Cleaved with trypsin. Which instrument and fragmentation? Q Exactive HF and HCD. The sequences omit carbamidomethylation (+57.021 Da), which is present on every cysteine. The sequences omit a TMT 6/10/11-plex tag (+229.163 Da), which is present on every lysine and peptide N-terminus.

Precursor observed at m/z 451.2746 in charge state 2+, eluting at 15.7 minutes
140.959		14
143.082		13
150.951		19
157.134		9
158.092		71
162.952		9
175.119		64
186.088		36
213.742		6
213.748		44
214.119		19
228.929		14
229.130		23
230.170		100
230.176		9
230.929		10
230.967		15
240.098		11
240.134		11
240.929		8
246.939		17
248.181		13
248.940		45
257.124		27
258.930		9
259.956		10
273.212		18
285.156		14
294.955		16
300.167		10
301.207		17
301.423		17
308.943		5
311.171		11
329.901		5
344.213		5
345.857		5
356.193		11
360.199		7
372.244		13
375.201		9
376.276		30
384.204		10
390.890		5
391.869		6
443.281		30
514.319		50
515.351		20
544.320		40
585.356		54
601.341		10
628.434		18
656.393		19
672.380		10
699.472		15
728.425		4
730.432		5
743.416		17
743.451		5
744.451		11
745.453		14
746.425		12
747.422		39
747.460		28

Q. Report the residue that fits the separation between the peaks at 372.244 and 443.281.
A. The gap comes to 71.037. The residue that fits is alanine (A), residue mass 71.037.

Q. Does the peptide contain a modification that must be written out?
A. No, there is none to report.

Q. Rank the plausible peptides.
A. AAAAAAAR, probability 0.99

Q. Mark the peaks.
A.
| m/z | ion |
|---|---|
| 230.170 | intact tag |
| 158.092 | y1-NH3 |
| 175.119 | y1 |
| 585.356 | b5 |
| 514.319 | b4 |
| 443.281 | b3 |
| 229.130 | y2-NH3 |
| 656.393 | b6 |
| 214.119 | internal AAA |
| 273.212 | a1 |
| 301.207 | b1 |
| 285.156 | internal AAAA |
| 372.244 | b2 |
| 300.167 | y3-NH3 |
| 601.341 | y7 |